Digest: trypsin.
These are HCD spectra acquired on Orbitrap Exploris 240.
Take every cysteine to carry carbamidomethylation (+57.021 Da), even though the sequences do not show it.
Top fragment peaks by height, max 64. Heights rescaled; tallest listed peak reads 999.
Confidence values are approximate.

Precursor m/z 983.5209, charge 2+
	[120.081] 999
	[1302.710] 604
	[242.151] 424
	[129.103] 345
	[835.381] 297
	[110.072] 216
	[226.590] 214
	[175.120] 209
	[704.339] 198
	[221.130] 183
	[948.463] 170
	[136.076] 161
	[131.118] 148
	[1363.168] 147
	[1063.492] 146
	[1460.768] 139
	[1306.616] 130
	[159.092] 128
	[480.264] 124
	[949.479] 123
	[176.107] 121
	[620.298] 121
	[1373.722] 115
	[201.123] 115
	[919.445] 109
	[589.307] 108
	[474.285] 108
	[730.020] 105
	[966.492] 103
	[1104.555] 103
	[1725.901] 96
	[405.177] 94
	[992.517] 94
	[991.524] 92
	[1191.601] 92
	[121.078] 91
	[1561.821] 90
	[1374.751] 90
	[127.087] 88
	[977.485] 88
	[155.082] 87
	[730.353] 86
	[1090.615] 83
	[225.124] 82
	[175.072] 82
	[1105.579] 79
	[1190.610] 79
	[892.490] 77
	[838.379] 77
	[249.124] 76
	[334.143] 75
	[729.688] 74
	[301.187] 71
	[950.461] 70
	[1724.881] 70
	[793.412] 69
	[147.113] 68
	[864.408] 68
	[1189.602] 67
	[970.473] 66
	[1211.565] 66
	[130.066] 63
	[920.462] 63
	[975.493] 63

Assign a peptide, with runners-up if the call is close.
LQYTSAPDVVVLFEAASR
Confidence: 99%
Alternative assignments: none

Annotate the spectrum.
  120.081 imm F
  136.076 imm Y
  175.120 y1
  225.124 b2-NH3
  242.151 b2
  793.412 y7
  892.490 y8
  975.493 b9
  1090.615 y10
  1302.710 y12
  1373.722 y13
  1460.768 y14
  1561.821 y15
  1724.881 y16

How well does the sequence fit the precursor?
Computed m/z 983.5176, giving +3.3 ppm error.

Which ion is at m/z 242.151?
m/z 242.151 represents b2, namely the first 2 residues (LQ), charge 1+.